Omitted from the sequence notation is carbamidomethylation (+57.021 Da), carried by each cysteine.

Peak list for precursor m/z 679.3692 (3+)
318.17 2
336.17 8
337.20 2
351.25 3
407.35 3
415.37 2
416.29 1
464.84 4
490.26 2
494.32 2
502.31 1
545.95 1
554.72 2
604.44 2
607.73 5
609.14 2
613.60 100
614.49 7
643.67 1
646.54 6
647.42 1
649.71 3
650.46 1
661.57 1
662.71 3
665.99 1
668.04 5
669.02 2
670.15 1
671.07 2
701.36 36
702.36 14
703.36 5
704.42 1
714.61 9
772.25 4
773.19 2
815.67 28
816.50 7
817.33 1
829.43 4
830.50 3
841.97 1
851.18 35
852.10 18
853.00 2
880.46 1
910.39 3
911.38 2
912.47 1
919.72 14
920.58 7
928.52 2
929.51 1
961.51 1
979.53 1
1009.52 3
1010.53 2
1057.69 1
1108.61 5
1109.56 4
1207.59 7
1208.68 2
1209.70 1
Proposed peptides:
* VVHASDK(ac)TVEVKPGMK(ac)AR (80%)
Precursor neutral mass: 2035.086 Da
Fragment ions: 701.36 = y6, 351.25 = y6^2+, 829.43 = y7 +K, 415.37 = y7^2+, 464.84 = y8^2+ +V, 714.61 = y12^2+, 815.67 = y14^2+ +SD, 851.18 = y15^2+ +A, 919.72 = y16^2+ +H, 613.60 = y16^3+, 336.17 = b3 +VVH, 407.35 = b4 +A, 979.53 = b9, 1108.61 = b10 +E, 1207.59 = b11 +V, 318.17 = b3-H2O, 702.36 = y6 isotope, 1109.56 = b10 isotope, 1208.68 = b11 isotope

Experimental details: The sample was sourced from Homo sapiens. The protein sample was treated with trypsin for digestion. Instrument = LTQ Orbitrap Elite; fragmentation = CID. Low-resolution MS/MS; allow 0.5 m/z on fragment masses.